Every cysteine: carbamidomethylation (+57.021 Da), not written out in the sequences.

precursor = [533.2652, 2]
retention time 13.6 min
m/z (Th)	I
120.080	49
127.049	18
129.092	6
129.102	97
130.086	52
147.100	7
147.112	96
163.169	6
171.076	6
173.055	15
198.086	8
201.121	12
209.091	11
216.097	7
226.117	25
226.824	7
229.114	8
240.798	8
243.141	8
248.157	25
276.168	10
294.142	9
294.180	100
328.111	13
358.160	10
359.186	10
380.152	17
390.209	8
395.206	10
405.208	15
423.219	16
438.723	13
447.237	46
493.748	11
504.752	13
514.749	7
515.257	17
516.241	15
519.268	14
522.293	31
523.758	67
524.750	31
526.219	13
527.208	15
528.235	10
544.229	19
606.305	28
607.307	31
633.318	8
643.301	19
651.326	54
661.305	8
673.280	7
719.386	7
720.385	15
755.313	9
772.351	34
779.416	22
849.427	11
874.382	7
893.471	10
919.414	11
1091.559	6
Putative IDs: {"GDNKEVEFK": "confident, 99%"}
Mods: none
Elemental formula: C46H72N12O17
Calculated monoisotopic mass: 1064.5138 Da
Error: +1.9 ppm
Share of listed intensity explained: 64%
Species: Caenorhabditis elegans
Specificity: one end was not made by the enzyme
Assigned peaks:
- immonium F, 120.080
- y1-H2O, 129.102
- y1-NH3, 130.086
- y1, 147.112
- b2, 173.055
- y2-H2O, 276.168
- y2, 294.180
- internal EVE, 358.160
- y6^2+, 390.209
- y3-H2O, 405.208
- y3, 423.219
- y7-NH3^2+, 438.723
- y7^2+, 447.237
- y8^2+, 504.752
- a5, 516.241
- y4, 522.293
- parent-NH3^2+, 524.750
- b5-H2O, 526.219
- b5-NH3, 527.208
- b5, 544.229
- y5-H2O, 633.318
- b6, 643.301
- y5, 651.326
- b7-NH3, 755.313
- b7, 772.351
- y6, 779.416
- y7, 893.471
- b8, 919.414

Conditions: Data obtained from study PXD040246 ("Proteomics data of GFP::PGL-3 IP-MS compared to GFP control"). Taxon: Caenorhabditis elegans. Experimental condition: material: embryos; treatment: heat stress (26 °C); extract: GFP-Trap immunoprecipitation. Protein digestion was performed with trypsin. Setup: Orbitrap Exploris 480, HCD.